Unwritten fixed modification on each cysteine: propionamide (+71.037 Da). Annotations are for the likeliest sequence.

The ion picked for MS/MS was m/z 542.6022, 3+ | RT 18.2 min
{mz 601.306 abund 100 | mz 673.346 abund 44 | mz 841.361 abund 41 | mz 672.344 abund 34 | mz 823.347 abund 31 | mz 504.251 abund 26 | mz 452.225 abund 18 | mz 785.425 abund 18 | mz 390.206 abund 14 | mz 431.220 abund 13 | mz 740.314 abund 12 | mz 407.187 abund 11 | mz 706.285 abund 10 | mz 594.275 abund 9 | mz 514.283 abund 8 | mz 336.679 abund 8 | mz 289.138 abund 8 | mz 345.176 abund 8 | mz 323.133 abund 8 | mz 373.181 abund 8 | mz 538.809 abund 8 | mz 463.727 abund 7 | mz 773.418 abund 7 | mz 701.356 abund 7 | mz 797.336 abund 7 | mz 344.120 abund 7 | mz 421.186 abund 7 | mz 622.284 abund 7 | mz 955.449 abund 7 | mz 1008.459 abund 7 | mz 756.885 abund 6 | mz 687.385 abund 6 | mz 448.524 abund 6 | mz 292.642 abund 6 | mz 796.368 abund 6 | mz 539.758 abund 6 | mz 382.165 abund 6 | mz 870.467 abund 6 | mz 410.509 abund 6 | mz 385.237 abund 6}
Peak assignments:
ion	m/z
y4	390.206
y5	504.251
y6	601.306
y7	672.344
y7^2	336.679
y8	785.425
b4	452.225
b6	740.314
b7	841.361
b7^2	421.186
y4-NH3	373.181
y6-NH3^2	292.642
b7-H2O	823.347
b9-NH3	1008.459
Ranked matches:
  SNIHCNTIAPNAGSR 99%
Modifications: only the fixed ones; Theoretical neutral mass: 1624.7740 Da; Intensity explained: 59%; Bond coverage: 7 of 14; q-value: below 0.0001; Source protein: Peroxisomal multifunctional enzyme type 2 (HSD17B4, P51659); Location: 185-199; Precursor neutral mass: 1624.785 Da

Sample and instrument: Species of origin: Homo sapiens. The proteins were cleaved with trypsin. Source instrument: timsTOF Pro.